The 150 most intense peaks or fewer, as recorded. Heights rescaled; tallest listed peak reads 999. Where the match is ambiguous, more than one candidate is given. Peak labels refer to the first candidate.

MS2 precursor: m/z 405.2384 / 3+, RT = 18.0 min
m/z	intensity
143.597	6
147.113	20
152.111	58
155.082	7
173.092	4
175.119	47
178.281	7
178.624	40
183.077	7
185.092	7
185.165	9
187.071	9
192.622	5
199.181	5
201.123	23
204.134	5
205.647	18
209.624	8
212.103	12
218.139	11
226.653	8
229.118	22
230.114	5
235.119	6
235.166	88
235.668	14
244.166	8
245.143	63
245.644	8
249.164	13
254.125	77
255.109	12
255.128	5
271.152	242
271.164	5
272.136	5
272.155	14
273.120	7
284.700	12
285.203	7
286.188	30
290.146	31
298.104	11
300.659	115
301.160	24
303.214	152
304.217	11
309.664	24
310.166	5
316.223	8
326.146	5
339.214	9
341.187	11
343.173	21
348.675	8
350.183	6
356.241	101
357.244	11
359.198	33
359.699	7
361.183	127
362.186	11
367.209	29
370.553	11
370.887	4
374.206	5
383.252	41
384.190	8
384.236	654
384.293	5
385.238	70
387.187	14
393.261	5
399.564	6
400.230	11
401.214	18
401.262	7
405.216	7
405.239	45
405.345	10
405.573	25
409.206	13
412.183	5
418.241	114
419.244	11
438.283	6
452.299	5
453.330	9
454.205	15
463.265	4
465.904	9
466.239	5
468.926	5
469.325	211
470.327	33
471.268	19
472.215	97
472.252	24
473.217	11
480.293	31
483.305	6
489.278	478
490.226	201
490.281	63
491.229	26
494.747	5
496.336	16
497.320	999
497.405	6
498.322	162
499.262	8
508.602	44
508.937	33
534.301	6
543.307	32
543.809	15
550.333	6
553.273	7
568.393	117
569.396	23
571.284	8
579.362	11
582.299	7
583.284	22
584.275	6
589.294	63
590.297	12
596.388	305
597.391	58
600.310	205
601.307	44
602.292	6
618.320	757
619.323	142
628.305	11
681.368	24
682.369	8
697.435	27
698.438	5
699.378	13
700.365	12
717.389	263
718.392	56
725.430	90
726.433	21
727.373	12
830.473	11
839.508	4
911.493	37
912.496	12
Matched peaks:
| m/z | ion |
|---|---|
| 147.113 | y1 |
| 303.214 | y2 |
| 152.111 | y2^2 |
| 418.241 | y3 |
| 209.624 | y3^2 |
| 489.278 | y4 |
| 245.143 | y4^2 |
| 618.320 | y5 |
| 309.664 | y5^2 |
| 717.389 | y6 |
| 359.198 | y6^2 |
| 830.473 | y7 |
| 550.333 | y9^2 |
| 271.152 | b2 |
| 384.236 | b3 |
| 192.622 | b3^2 |
| 497.320 | b4 |
| 249.164 | b4^2 |
| 596.388 | b5 |
| 725.430 | b6 |
| 911.493 | b8 |
| 534.301 | b9^2 |
| 285.203 | y2-H2O |
| 286.188 | y2-NH3 |
| 143.597 | y2-NH3^2 |
| 400.230 | y3-H2O |
| 401.214 | y3-NH3 |
| 471.268 | y4-H2O |
| 472.252 | y4-NH3 |
| 600.310 | y5-H2O |
| 300.659 | y5-H2O^2 |
| 699.378 | y6-H2O |
| 700.365 | y6-NH3 |
| 254.125 | b2-NH3 |
| 367.209 | b3-NH3 |
| 480.293 | b4-NH3 |
| 579.362 | b5-NH3 |
| 356.241 | a3 |
| 469.325 | a4 |
| 568.393 | a5 |
| 697.435 | a6 |
| 399.564 | precursor-NH3^3 |
| 405.239 | precursor^3 |
| 187.071 | internal AD |
| 201.123 | internal VE-CO |
| 229.118 | internal VE |
| 272.136 | internal DR |
| 343.173 | internal ADR |
| 472.215 | internal EADR |
| 245.644 | y4^2 isotope |
| 255.128 | b2-NH3 isotope |
| 272.155 | b2 isotope |
| 301.160 | y5-H2O^2 isotope |
| 304.217 | y2 isotope |
| 310.166 | y5^2 isotope |
| 357.244 | a3 isotope |
| 359.699 | y6^2 isotope |
| 385.238 | b3 isotope |
| 405.573 | precursor^3 isotope |
| 419.244 | y3 isotope |
| 470.327 | a4 isotope |
| 473.217 | internal EADR isotope |
| 490.281 | y4 isotope |
| 498.322 | b4 isotope |
| 569.396 | a5 isotope |
| 597.391 | b5 isotope |
| 619.323 | y5 isotope |
| 698.438 | a6 isotope |
| 718.392 | y6 isotope |
| 726.433 | b6 isotope |
| 912.496 | b8 isotope |
Rank 1: NRIIVEADRK
Confidence: 99%
Competing matches: none
Chemical formula: C51H92N18O16
Calculated mass: 1212.6939 Da
Precursor error: -0.4 ppm
Matched intensity: 82%
Cleavages seen: 9 of 9
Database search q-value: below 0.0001
Measured neutral mass: 1212.693 Da
Order not fixed by the main ion series: none

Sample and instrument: Organisms in this study: Homo sapiens and Mus musculus. Recorded for this sample: genotype: JMJD5 catalytically dead mutant. Proteins were proteolysed with trypsin. Acquisition details: instrument Orbitrap Fusion Lumos, fragmentation HCD.